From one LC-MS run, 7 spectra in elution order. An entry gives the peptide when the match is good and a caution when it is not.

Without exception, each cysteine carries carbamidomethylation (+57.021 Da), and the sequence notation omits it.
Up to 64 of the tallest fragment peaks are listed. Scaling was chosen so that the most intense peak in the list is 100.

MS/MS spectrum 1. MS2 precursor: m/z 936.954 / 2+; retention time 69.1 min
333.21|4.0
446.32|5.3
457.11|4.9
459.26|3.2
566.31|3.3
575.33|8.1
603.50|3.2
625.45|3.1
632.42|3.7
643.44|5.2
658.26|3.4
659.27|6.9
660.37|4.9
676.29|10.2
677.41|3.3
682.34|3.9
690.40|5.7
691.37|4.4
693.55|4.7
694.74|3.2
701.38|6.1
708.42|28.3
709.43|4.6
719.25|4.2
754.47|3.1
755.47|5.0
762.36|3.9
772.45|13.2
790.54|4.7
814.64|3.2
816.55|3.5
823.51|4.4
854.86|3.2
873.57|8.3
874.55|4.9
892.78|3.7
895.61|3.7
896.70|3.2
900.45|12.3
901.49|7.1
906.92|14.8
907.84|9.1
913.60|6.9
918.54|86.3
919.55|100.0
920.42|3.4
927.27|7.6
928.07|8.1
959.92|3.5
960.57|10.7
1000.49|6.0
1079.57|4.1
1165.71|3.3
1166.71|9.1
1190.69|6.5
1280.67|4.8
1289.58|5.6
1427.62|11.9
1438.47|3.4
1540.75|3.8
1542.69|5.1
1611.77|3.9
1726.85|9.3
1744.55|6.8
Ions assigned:
  566.31 y5
  772.45 a7
  816.55 y7
  873.57 y8
  874.55 y8 M+1
  895.61 b8-18
  913.60 b8
  928.07 precursor-18^2
  960.57 y9
  1000.49 b9
  1289.58 b12-18
Proposed peptide: K[Label:13C(6)]SDDFNSLSGSYNLADK[Label:13C(6)] (possible, 50%) / other (possible, 50%)

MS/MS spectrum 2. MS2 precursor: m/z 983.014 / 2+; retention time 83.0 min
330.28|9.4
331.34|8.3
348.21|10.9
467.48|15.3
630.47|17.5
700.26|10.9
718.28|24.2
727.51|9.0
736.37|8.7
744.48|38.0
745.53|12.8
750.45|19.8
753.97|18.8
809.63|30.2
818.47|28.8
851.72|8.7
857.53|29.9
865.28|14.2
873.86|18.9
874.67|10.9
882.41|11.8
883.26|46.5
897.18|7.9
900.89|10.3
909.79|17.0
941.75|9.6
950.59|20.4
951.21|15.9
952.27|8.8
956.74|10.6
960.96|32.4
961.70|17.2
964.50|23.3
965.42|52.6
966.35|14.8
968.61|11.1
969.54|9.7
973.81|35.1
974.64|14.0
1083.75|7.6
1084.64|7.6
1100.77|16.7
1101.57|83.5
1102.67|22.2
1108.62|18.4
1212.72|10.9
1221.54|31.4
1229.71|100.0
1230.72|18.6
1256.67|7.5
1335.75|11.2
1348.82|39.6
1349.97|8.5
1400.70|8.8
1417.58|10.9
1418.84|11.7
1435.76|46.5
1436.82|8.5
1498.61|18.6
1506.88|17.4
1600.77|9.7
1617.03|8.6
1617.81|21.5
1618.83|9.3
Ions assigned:
  330.28 b3
  467.48 y4
  630.47 y5
  727.51 y6-17
  744.48 y6
  745.53 y6 M+1
  753.97 y13^2
  809.63 y14-18^2
  818.47 y14^2
  857.53 y7
  883.26 y15^2
  973.81 precursor-18^2
  1083.75 y9-18
  1101.57 y9
  1102.67 y9 M+1
  1108.62 b10
  1221.54 b11
  1335.75 b12
  1348.82 y11
  1349.97 y11 M+1
  1418.84 y12-17
  1435.76 y12
  1436.82 y12 M+1
  1506.88 y13
Proposed peptide: TVEEASLK[Label:13C(6)]DEINYLNSK[Label:13C(6)] (confident, 99%)
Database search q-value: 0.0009 | Organism: Saccharomyces cerevisiae

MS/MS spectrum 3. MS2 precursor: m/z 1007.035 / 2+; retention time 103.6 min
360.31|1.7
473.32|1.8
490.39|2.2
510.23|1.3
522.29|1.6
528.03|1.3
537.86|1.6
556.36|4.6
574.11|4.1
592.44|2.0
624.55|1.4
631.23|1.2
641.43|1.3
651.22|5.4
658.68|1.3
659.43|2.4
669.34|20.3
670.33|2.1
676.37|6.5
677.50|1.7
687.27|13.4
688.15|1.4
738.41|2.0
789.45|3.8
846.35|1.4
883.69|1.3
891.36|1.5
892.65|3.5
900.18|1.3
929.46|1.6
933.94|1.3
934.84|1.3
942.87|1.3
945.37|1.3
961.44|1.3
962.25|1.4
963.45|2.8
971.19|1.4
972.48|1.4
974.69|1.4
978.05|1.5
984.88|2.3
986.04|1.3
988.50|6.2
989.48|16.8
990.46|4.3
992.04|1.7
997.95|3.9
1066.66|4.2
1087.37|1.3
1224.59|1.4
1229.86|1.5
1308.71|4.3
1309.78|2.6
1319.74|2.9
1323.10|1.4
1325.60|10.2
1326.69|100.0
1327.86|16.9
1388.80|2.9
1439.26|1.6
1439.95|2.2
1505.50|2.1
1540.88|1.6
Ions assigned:
  556.36 b5-18
  574.11 b5
  659.43 a6
  669.34 b6-18
  670.33 b6-18 M+1
  687.27 b6
  688.15 b6 M+1
  997.95 precursor-18^2
  1066.66 y10
  1308.71 y12-18
  1326.69 y12
  1327.86 y12 M+1
  1439.95 y13
Proposed peptide: ITEETIPYGTLIWATGNK[Label:13C(6)] (probable, 90%)
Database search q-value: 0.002 | Organism: Saccharomyces cerevisiae

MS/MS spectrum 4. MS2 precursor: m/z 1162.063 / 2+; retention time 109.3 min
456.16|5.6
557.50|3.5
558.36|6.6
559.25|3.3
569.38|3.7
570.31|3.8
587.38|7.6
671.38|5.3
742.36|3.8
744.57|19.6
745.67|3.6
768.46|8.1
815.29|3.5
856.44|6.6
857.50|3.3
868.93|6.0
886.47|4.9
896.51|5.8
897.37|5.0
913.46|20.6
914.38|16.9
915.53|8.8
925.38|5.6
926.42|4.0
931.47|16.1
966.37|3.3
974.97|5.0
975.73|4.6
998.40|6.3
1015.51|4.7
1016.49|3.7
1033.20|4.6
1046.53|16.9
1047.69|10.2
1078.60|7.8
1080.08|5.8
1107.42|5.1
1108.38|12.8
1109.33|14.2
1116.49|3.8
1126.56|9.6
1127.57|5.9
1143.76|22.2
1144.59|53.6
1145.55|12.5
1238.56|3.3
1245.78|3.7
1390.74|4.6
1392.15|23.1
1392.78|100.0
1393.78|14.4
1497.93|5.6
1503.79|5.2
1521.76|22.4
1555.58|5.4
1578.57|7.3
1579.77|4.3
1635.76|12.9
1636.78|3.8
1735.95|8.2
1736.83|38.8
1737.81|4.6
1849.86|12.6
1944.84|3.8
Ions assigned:
  456.16 b4-18
  569.38 b5-18
  570.31 b5-17
  587.38 b5
  671.38 b6-17
  768.46 y6
  868.93 y14^2
  913.46 b8-18
  915.53 y7
  925.38 y15^2
  931.47 b8
  974.97 y16^2
  1078.60 y8
  1238.56 y9
  1392.78 y11
  1393.78 y11 M+1
  1503.79 y12-18
  1521.76 y12
  1555.58 b13
  1635.76 y13
  1636.78 y13 M+1
  1736.83 y14
  1737.81 y14 M+1
  1849.86 y15
  1944.84 b16
Proposed peptide: ENMVITNEPGCYFNQFLIK[Label:13C(6)] (confident, 99%)
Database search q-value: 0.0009 | Organism: Saccharomyces cerevisiae

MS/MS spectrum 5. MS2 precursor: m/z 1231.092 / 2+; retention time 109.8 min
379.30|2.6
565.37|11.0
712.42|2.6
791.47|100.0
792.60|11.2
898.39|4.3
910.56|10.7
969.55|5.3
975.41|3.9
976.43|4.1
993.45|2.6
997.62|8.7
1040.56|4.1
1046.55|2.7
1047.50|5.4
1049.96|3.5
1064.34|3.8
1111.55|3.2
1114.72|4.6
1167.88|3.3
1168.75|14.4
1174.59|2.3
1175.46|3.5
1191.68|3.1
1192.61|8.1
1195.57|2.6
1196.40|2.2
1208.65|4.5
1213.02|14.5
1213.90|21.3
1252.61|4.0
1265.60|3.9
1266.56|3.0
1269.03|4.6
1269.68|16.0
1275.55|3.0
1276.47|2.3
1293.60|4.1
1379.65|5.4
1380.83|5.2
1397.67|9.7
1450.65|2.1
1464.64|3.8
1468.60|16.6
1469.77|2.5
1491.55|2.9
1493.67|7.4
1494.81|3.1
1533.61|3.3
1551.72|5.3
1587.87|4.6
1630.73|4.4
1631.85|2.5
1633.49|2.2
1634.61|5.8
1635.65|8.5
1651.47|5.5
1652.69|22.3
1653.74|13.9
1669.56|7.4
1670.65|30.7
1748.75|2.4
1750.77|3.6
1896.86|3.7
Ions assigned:
  1046.55 b9-18
  1064.34 b9
  1175.46 b10-18
  1379.65 y11-18
  1380.83 y11-18 M+1
  1397.67 y11
  1670.65 b14-17
Proposed peptide: EVPFSYLIDETM[Oxidation]MDKPLNFR (unlikely, 30%) / VGQHEHEVCDASDSTDSIPK[Label:2H(4)]NK[Label:2H(4)] (unlikely, 20%) / other (possible, 50%)
More than one peptide fits the precursor and some of the fragments.

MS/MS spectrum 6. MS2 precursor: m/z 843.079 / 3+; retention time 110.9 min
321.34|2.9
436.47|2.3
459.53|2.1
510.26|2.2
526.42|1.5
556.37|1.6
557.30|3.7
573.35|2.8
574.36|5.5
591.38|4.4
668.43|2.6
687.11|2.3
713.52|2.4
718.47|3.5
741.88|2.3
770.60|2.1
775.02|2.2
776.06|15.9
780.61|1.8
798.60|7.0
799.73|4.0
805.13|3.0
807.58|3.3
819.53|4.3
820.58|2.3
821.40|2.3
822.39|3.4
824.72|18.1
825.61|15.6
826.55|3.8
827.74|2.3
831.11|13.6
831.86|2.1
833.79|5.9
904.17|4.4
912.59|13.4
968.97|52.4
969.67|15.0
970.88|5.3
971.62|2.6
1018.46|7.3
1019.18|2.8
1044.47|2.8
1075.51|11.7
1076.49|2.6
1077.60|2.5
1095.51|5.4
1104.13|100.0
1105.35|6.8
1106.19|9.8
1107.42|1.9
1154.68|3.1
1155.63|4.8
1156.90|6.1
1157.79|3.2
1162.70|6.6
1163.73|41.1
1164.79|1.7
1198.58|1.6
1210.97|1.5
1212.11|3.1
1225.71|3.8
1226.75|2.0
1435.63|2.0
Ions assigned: none
Proposed peptide: not identified

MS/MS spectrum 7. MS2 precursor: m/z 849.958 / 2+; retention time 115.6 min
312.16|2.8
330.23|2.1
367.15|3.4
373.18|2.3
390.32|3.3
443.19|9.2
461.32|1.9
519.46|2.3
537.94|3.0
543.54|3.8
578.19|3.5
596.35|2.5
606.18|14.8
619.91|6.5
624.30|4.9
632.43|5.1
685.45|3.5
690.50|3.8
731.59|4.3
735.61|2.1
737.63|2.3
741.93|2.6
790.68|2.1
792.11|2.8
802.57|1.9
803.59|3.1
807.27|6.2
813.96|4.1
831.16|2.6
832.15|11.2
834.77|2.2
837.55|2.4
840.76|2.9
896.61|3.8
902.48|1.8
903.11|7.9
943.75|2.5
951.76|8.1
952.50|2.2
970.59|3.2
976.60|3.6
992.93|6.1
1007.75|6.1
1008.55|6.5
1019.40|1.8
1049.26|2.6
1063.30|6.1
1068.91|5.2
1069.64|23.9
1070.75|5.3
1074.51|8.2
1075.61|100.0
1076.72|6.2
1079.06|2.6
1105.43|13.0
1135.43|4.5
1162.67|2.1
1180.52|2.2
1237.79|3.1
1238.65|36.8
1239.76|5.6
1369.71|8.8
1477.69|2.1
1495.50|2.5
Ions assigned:
  312.16 b3-18
  330.23 b3
  443.19 b4-18
  461.32 b4
  596.35 a5
  606.18 b5-18
  619.91 y11^2
  624.30 b5
  685.45 y12^2
  741.93 y13^2
  1075.61 y10
  1076.72 y10 M+1
  1238.65 y11
  1239.76 y11 M+1
  1369.71 y12
Proposed peptide: ESIMYPLQVIESVGK[Label:13C(6)] (likely, 75%) / other (unlikely, 25%)

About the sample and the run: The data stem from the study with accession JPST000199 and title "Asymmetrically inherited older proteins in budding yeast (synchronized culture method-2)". Biological source: Saccharomyces cerevisiae. The study seeks yeast proteins whose older copies are preferentially retained by mother cells at division, which may contribute to replicative aging. Virgin G1 cells were grown through one synchronized cycle while newly synthesized proteins were labelled with stable-isotope amino acids; mother and daughter cells were then separated and their proteomes analysed in three datasets, each fractionated. Sample details: run type: fraction series; material: daughter cells; time: one synchronized cell cycle from virgin G1 cells; fraction: 4. Cleavage enzyme: trypsin. Acquired on LTQ Orbitrap. Fragment masses are of low resolution, good to about 0.5 m/z.